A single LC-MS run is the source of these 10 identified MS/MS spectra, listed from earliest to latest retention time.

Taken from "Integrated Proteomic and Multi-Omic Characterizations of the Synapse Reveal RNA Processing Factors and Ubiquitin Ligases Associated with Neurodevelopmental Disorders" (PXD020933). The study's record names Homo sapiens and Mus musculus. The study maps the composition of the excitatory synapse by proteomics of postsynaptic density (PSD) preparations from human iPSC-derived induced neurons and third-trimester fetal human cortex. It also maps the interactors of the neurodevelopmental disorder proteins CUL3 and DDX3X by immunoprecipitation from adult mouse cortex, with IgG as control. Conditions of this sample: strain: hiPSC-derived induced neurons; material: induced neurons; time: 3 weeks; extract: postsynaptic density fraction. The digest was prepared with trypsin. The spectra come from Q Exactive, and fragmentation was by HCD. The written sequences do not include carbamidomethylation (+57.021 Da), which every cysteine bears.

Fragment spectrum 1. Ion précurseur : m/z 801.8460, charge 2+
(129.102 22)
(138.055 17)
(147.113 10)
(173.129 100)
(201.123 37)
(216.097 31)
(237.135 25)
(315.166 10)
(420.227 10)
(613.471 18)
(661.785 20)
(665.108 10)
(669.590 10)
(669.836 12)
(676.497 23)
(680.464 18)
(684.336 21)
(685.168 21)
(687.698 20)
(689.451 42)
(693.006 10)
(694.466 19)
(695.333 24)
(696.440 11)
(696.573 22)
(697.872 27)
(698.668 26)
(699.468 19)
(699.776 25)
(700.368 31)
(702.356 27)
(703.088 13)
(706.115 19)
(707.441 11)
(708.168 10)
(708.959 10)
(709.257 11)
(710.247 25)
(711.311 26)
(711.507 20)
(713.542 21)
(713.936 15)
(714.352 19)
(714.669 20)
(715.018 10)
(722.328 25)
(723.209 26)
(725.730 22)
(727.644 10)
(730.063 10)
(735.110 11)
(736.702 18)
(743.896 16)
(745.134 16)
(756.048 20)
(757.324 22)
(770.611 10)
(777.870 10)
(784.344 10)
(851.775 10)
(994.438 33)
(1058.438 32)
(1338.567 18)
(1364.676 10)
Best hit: TVNTESEM[Oxidation]M[Oxidation]QCLK 0.99
Formula: C62H107N17O26S3
Monoisotopic mass: 1601.6735 Da
Matched intensity: 21%
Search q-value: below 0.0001
Measured neutral mass: 1601.677 Da
Fragment assignments: y1-H2O at 129.10 | y1 at 147.11 | a2 at 173.13 | b2 at 201.12 | b3 at 315.17 | y3 at 420.23 | y8-CH4SO at 994.44 | y8 at 1058.44 | y11-CH4SO at 1338.57

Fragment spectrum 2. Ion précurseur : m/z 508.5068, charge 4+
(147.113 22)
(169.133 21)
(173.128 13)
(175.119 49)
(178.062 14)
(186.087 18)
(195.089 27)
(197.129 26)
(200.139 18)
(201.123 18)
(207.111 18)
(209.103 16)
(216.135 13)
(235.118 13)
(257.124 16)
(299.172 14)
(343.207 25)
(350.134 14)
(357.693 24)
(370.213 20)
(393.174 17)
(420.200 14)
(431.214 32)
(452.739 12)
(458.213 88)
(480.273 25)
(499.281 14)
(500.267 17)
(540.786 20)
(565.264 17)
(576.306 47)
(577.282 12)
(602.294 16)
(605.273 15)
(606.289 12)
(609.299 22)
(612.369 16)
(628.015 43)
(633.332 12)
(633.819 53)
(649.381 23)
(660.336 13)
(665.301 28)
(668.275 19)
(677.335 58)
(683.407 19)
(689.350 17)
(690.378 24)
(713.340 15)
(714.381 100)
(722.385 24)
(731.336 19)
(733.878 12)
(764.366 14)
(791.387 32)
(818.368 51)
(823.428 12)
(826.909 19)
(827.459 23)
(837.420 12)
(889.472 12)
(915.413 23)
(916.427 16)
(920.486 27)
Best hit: SKYADLSDAANRNHEALR 0.99
Formula: C84H135N29O30
Monoisotopic mass: 2029.9930 Da
Matched intensity: 24%
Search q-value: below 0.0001
Measured neutral mass: 2029.998 Da
Fragment assignments: y1 at 175.12 | b2 at 216.14 | internal-AAN at 257.12 | internal-YAD at 350.13 | y9 2+ at 540.79 | b5 at 565.26 | y10 2+ at 576.31 | y11 2+ at 633.82 | b6-H2O at 660.34 | y12 2+ at 677.34 | y13 2+ at 733.88 | y14 2+ at 791.39 | y15 2+ at 826.91
Likely interfering peptide: KAEIGIAM[Oxidation]GSGTAVAK [z=3] - y1 at 147.11 | b2 at 200.14 | b6 at 612.37 | b7 at 683.41 | y8 at 690.38 | y9 at 837.42

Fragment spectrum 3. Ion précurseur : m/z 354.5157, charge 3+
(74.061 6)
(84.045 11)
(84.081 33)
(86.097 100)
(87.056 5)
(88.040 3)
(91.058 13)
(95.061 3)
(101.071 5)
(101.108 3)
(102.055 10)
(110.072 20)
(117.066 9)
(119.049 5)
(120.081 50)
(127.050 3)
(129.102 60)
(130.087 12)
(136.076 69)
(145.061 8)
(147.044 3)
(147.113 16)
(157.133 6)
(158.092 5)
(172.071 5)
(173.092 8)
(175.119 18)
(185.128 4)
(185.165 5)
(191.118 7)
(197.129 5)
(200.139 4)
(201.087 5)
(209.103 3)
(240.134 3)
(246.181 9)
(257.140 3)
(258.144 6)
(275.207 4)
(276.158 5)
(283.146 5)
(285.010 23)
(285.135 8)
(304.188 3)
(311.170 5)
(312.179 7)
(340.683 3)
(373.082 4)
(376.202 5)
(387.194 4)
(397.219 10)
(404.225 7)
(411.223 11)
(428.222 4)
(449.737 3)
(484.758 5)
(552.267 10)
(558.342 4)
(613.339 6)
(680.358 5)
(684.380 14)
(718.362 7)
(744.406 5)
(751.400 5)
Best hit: YFAKFEEK 0.99
Formula: C52H72N10O14
Monoisotopic mass: 1060.5229 Da
Matched intensity: 45%
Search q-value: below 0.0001
Measured neutral mass: 1060.525 Da
Fragment assignments: y1 2+ at 74.06 | imm(E-H2O) at 84.05 | imm(K-NH3) at 84.08 | imm(K) at 101.11 | imm(E) at 102.06 | imm(F) at 120.08 | y1-H2O at 129.10 | y1-NH3 at 130.09 | imm(Y) at 136.08 | y1 at 147.11 | y2-H2O at 258.14 | y2 at 276.16 | a2 at 283.15 | y5 2+ at 340.68 | y6 2+ at 376.20 | y3-H2O at 387.19 | y7 2+ at 449.74 | y4 at 552.27 | y5 at 680.36 | y6 at 751.40

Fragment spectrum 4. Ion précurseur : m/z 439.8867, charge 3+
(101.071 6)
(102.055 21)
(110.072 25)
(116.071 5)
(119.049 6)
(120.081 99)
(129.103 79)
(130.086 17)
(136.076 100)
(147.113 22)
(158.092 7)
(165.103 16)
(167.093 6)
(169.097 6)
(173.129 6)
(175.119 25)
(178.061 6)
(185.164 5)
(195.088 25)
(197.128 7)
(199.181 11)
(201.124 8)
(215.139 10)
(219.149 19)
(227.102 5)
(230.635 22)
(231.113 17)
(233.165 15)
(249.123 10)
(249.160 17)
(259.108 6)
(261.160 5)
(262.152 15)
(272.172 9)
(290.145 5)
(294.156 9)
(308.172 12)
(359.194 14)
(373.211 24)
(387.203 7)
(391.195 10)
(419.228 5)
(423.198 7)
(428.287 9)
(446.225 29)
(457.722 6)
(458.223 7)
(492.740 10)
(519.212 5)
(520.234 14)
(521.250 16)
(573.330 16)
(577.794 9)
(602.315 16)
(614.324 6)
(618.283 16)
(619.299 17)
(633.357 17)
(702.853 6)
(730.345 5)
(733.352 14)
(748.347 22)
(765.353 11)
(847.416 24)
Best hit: YLGHVEVEESR 0.99
Formula: C57H88N16O20
Monoisotopic mass: 1316.6361 Da
Matched intensity: 36%
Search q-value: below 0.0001
Measured neutral mass: 1316.638 Da
Fragment assignments: imm(E) at 102.06 | imm(H) at 110.07 | imm(Y) at 136.08 | y1-NH3 at 158.09 | y1 at 175.12 | a2 at 249.16 | y2 at 262.15 | internal-GHV at 294.16 | internal-LGH at 308.17 | y3 at 391.20 | internal-GHVE at 423.20 | y8 2+ at 492.74 | y4 at 520.23 | y9 2+ at 521.25 | y10 2+ at 577.79 | y5 at 619.30 | y6-H2O at 730.35 | y6 at 748.35 | y7 at 847.42

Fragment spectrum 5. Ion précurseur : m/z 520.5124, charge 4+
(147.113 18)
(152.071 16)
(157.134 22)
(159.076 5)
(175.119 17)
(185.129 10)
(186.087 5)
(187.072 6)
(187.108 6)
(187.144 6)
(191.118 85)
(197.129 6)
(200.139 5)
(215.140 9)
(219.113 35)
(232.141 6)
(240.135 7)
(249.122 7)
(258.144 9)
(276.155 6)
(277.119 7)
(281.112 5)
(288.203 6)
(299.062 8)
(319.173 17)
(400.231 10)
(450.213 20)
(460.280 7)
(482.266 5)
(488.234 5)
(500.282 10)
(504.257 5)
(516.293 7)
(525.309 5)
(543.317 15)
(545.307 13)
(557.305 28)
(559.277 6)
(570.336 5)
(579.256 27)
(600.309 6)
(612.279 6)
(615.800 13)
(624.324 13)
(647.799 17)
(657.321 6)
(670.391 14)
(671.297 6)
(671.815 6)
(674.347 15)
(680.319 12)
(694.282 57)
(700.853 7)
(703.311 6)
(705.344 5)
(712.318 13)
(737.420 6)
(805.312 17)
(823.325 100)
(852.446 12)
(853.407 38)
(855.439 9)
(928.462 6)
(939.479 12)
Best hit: AKTLEIEACRGM[Oxidation]NEALEK 0.90
Formula: C85H147N25O31S2
Monoisotopic mass: 2078.0136 Da
Matched intensity: 15%
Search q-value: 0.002
Measured neutral mass: 2078.020 Da
Fragment assignments: y1 at 147.11 | b2 at 200.14 | y2-H2O at 258.14 | y2 at 276.16 | y4 at 460.28 | b5-H2O at 525.31 | b5 at 543.32 | y10 2+ at 612.28 | y11-CH4SO 2+ at 615.80 | y11 2+ at 647.80 | b12-NH3 2+ at 680.32 | y12-H2O 2+ at 703.31 | y12 2+ at 712.32
Likely interfering peptide: AFEDEMSGR [z=2] - y1 at 175.12 | b2 at 219.11 | y2 at 232.14 | y3 at 319.17 | y4 at 450.21 | y5 at 579.26 | y6 at 694.28 | y7 at 823.33

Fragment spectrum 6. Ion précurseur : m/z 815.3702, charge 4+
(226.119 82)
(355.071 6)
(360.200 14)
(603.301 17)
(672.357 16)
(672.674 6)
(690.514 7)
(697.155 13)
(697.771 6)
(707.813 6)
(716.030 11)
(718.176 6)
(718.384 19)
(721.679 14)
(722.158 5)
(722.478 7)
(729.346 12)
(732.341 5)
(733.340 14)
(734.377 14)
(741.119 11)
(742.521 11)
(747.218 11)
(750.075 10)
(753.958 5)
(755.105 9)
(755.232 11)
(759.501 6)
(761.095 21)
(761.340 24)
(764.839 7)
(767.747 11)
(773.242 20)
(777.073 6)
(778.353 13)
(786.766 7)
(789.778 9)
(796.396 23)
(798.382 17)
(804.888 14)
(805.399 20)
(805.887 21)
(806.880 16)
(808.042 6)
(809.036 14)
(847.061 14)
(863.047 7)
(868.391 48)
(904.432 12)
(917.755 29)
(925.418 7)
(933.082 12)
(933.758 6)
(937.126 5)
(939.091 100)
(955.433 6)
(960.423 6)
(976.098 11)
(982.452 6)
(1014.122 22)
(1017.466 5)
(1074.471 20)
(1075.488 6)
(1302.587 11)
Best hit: AFPQPDPQRPQM[Oxidation]PGHSGPGGEGGGGGGEGWGAGR 0.90
Formula: C137H200N46O46S
Monoisotopic mass: 3257.4446 Da
Matched intensity: 27%
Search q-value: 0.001
Measured neutral mass: 3257.452 Da
Fragment assignments: y4 at 360.20 | y6 at 603.30 | y17 2+ at 707.81 | y7 at 732.34 | y28 3+ at 868.39 | y22 2+ at 925.42 | y30 3+ at 939.09 | y11 at 960.42 | y32 3+ at 1014.12 | y12 at 1017.47 | y13 at 1074.47

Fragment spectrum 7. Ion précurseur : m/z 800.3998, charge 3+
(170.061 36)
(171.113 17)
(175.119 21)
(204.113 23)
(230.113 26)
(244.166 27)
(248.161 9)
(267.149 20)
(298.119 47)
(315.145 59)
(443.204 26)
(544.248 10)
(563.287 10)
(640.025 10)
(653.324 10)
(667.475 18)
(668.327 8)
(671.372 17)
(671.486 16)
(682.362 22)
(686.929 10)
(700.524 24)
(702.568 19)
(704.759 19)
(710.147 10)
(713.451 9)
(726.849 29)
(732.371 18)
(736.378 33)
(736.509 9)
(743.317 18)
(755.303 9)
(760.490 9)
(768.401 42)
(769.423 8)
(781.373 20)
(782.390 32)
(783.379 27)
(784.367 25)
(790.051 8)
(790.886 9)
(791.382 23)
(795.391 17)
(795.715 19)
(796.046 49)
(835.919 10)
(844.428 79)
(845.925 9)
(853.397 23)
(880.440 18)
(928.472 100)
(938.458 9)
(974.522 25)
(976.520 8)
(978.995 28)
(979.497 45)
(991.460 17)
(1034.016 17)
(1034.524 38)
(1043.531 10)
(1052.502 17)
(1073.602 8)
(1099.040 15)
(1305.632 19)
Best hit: WQQTPAPTDTEAVKTQVEQNK 0.90
Formula: C103H163N29O37
Monoisotopic mass: 2398.1765 Da
Matched intensity: 39%
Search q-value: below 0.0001
Measured neutral mass: 2398.178 Da
Fragment assignments: b2-NH3 at 298.12 | b2 at 315.15 | b3 at 443.20 | b4 at 544.25 | y13-H2O 2+ at 736.38 | b7-H2O at 791.38 | y15-NH3 2+ at 835.92 | y15 2+ at 844.43 | y17 2+ at 928.47 | y8 at 974.52 | y18 2+ at 979.00 | y18 2+ isotope at 979.50 | y19-H2O 2+ at 1034.02 | y19-H2O 2+ isotope at 1034.52 | y9 at 1073.60

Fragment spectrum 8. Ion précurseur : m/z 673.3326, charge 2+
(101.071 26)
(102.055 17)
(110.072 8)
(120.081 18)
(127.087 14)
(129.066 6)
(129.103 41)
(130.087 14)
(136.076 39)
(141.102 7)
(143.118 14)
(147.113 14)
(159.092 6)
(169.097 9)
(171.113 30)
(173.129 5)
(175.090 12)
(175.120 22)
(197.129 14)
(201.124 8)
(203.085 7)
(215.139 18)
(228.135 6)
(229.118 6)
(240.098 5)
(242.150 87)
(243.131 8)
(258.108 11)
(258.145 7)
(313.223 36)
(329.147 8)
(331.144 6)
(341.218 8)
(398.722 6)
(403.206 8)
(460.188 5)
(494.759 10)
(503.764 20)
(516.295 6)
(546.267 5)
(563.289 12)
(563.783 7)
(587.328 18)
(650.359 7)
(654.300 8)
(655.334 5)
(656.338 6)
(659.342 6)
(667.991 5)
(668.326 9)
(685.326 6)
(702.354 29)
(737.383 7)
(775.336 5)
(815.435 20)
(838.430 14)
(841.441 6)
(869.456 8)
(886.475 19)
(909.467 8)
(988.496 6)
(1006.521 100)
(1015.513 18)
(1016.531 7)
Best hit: AMQEAIDAINNR 0.99
Formula: C54H92N18O20S
Monoisotopic mass: 1344.6456 Da
Matched intensity: 27%
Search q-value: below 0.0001
Measured neutral mass: 1344.651 Da
Fragment assignments: imm(Q) at 101.07 | imm(E) at 102.06 | a2 at 175.09 | y1 at 175.12 | b2 at 203.09 | internal-QEA at 329.15 | b3 at 331.14 | y3 at 403.21 | b4 at 460.19 | y4 at 516.30 | y10-H2O 2+ at 563.29 | y10-NH3 2+ at 563.78 | y5 at 587.33 | y6-NH3 at 685.33 | y6 at 702.35 | y7 at 815.44 | y8-NH3 at 869.46 | y8 at 886.48 | y9 at 1015.51

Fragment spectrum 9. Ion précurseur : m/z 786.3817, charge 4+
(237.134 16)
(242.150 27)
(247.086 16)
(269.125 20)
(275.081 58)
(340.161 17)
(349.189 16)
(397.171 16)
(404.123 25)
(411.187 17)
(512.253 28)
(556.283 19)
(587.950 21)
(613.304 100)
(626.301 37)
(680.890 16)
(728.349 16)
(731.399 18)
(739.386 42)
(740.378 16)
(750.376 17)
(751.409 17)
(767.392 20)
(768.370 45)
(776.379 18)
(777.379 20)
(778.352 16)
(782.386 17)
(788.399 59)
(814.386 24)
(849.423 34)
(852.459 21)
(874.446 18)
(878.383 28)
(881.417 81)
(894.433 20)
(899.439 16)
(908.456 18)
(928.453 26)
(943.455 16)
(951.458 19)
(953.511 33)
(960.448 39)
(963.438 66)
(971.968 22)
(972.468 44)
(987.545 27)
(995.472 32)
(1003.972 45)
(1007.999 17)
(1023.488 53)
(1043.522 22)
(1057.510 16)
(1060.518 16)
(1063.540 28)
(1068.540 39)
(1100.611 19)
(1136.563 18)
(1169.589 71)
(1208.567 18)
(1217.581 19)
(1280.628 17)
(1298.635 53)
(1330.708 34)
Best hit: RSPNTGPPTDISGTPEGYYM[Oxidation]FIETSRPR 0.90
Formula: C136H208N38O46S
Monoisotopic mass: 3141.4826 Da
Matched intensity: 43%
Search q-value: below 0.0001
Measured neutral mass: 3141.498 Da
Fragment assignments: internal-PPTD at 411.19 | b10 2+ at 512.25 | b5 at 556.28 | y14 3+ at 587.95 | b6 at 613.30 | y12 2+ at 768.37 | y14-CH4SO 2+ at 849.42 | y14 2+ at 881.42 | b9 at 908.46 | y16-CH4SO 2+ at 928.45 | y16-H2O 2+ at 951.46 | y16 2+ at 960.45 | y17-CH4SO 2+ at 971.97 | y17-CH4SO 2+ isotope at 972.47 | y8-H2O at 987.55 | y17-NH3 2+ at 995.47 | y17 2+ at 1003.97 | b10 at 1023.49 | y18 2+ at 1060.52 | b11 at 1136.56 | y21-NH3 2+ at 1208.57 | b13 at 1280.63 | y10-NH3 at 1298.64

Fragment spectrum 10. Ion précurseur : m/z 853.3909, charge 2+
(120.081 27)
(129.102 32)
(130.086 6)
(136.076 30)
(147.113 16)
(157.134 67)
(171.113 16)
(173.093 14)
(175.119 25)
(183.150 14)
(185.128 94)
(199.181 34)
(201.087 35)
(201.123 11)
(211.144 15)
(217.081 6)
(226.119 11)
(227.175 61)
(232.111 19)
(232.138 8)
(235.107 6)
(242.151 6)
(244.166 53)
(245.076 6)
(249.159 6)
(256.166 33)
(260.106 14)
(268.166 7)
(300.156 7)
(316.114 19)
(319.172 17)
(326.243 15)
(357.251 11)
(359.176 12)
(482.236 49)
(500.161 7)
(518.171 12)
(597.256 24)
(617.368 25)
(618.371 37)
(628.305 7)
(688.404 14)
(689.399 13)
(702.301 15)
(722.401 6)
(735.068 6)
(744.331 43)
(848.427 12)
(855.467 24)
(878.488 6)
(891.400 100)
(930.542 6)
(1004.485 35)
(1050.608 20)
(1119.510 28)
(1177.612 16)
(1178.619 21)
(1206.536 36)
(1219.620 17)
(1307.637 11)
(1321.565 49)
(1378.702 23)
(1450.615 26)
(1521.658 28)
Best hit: ALAEDSDIFFDYSGR 0.99
Formula: C76H108N18O27
Monoisotopic mass: 1704.7631 Da
Matched intensity: 55%
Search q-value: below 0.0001
Measured neutral mass: 1704.767 Da
Fragment assignments: imm(F) at 120.08 | imm(Y) at 136.08 | a2 at 157.13 | internal-AE-CO at 173.09 | y1 at 175.12 | b2 at 185.13 | internal-AE at 201.09 | internal-ED-CO at 217.08 | y2 at 232.14 | internal-ED at 245.08 | b3 at 256.17 | internal-AED at 316.11 | y3 at 319.17 | y4 at 482.24 | y5 at 597.26 | b7 at 702.30 | y6 at 744.33 | y7 at 891.40 | y8 at 1004.49 | y9 at 1119.51 | y10 at 1206.54 | y11 at 1321.57 | y12 at 1450.62 | y13 at 1521.66